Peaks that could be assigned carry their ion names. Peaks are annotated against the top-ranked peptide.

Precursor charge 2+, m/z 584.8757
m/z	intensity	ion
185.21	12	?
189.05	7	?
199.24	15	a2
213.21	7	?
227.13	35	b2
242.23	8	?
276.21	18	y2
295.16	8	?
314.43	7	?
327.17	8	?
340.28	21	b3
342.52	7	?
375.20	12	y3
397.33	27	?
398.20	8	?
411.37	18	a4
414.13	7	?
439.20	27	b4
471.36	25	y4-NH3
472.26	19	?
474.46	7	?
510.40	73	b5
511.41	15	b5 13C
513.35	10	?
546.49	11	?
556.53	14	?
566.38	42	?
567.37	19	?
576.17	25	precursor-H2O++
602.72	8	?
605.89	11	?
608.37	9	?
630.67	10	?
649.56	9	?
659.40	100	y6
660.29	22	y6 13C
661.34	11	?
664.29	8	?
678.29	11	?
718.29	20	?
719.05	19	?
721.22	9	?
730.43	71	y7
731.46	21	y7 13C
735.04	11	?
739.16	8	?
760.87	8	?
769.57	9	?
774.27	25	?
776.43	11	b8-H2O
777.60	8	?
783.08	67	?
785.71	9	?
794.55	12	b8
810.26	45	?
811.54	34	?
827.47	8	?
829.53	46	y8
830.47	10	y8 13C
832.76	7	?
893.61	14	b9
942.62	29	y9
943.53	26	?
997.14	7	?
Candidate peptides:
1. ILIVAGNIVTR	0.99
Modifications: none; Elemental formula: C53H97N15O14; Monoisotopic mass: 1167.7339 Da; Share of listed intensity explained: 50%

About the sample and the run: Sample species: Cutibacterium granulosum DSM 20700. The sample was digested using trypsin. Instrument: Orbitrap Fusion Lumos (fragmentation by CID). Fragment masses are of low resolution, good to about 0.5 m/z.